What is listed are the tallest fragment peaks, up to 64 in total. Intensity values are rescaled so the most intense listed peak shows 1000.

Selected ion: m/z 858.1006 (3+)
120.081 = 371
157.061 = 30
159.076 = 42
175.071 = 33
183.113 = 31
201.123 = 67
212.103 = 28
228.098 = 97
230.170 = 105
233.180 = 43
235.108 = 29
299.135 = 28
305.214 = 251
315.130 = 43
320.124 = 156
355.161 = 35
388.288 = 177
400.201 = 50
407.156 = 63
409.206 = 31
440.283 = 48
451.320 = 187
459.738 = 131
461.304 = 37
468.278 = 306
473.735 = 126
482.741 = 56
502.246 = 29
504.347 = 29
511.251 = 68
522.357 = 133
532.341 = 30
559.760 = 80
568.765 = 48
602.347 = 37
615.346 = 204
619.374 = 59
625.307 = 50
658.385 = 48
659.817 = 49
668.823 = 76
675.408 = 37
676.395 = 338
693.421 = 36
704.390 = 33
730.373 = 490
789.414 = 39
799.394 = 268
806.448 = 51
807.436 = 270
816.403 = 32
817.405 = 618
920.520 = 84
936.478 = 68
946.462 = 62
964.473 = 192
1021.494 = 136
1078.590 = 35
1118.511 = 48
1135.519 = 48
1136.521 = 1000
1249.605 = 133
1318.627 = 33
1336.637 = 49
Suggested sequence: [TMTpro]-YFDSFGDLSSASAIMGN[Ammonia-loss]AK[TMTpro]
Reliability: 75%
Neutral mass: 2571.280 Da
Fragment annotation:
120.081 = 371 <Imm-F>
157.061 = 30 <int. SS-H2O>
159.076 = 42 <int. SA>
175.071 = 33 <int. SS>
183.113 = 31 <int. LS-H2O>
201.123 = 67 <int. LS>
212.103 = 28 <n/a>
228.098 = 97 <n/a>
230.170 = 105 <n/a>
233.180 = 43 <n/a>
235.108 = 29 <int. SF>
299.135 = 28 <n/a>
305.214 = 251 <intact tag>
315.130 = 43 <n/a>
320.124 = 156 <int. FGD>
355.161 = 35 <n/a>
388.288 = 177 <n/a>
400.201 = 50 <n/a>
407.156 = 63 <int. DSFG>
409.206 = 31 <n/a>
440.283 = 48 <a1>
451.320 = 187 <y1>
459.738 = 131 <n/a>
461.304 = 37 <n/a>
468.278 = 306 <b1>
473.735 = 126 <n/a>
482.741 = 56 <n/a>
502.246 = 29 <n/a>
504.347 = 29 <y2-H2O>
511.251 = 68 <n/a>
522.357 = 133 <y2>
532.341 = 30 <n/a>
559.760 = 80 <n/a>
568.765 = 48 <n/a>
602.347 = 37 <y3-NH3>
615.346 = 204 <b2>
619.374 = 59 <y3>
625.307 = 50 <n/a>
658.385 = 48 <y4-H2O>
659.817 = 49 <n/a>
668.823 = 76 <n/a>
675.408 = 37 <n/a>
676.395 = 338 <y4>
693.421 = 36 <n/a>
704.390 = 33 <n/a>
730.373 = 490 <b3>
789.414 = 39 <a4>
799.394 = 268 <b4-H2O>
806.448 = 51 <n/a>
807.436 = 270 <y5>
816.403 = 32 <n/a>
817.405 = 618 <b4>
920.520 = 84 <y6>
936.478 = 68 <a5>
946.462 = 62 <b5-H2O>
964.473 = 192 <b5>
1021.494 = 136 <b6>
1078.590 = 35 <y8>
1118.511 = 48 <b7-H2O>
1135.519 = 48 <n/a>
1136.521 = 1000 <b7>
1249.605 = 133 <b8>
1318.627 = 33 <b9-H2O>
1336.637 = 49 <b9>

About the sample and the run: The sample analysed here came from Mus musculus. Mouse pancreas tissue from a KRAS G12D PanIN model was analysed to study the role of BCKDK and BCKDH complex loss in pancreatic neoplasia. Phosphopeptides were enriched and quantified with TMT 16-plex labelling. Recorded for this sample: material: pancreas tissue; extract: phosphopeptide enrichment (Fe-NTA). The proteins underwent trypsin digestion. MS/MS on Orbitrap Fusion Lumos, fragmentation by HCD.